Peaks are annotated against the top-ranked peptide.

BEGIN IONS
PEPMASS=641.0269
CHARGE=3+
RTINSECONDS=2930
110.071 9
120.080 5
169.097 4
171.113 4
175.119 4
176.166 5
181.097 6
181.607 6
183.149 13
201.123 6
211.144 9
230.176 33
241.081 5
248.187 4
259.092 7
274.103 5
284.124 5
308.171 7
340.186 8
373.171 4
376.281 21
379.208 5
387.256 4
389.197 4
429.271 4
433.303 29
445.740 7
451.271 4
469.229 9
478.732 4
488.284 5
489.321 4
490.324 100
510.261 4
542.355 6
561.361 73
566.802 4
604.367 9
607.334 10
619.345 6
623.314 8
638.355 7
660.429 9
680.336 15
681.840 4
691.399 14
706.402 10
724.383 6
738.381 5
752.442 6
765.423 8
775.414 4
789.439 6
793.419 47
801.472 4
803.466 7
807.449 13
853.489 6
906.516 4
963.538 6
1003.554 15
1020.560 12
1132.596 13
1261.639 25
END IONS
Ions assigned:
660.429	y5+
274.103	b3+
373.171	b4+
623.314	b6+
680.336	b7+
793.419	b8+
445.740	b9++
1003.554	b10+
1132.596	b11+
566.802	b11++
1261.639	b12+
775.414	b8-H2O+
765.423	a8+
171.113	int. GL
183.149	int. LP-CO
211.144	int. LP
241.081	int. EE-H2O
259.092	int. EE
308.171	int. IHG
340.186	int. PLE
469.229	int. PLEE
110.071	imm(H)
ID: TGDVIHGLPLEEVAGGK[+229.1629]
Confidence in the match: confident
Elemental formula: C82[13C]4H142N21[15N]O27 | Calculated monoisotopic mass: 1920.0519 Da | Cleavages seen: 9 of 16 | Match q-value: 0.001 | Neutral mass: 1920.059 Da | Order taken from the database: T1-D3, I5-H6, V13-K17

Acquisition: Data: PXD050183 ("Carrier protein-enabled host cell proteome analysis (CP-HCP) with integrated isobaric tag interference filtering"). The sample comes from Escherichia coli. Experimental condition: strain: DH5-alpha; material: cell lysate digest; medium: LB broth. The digest was prepared with trypsin. Instrument: Orbitrap Fusion; fragmentation: HCD.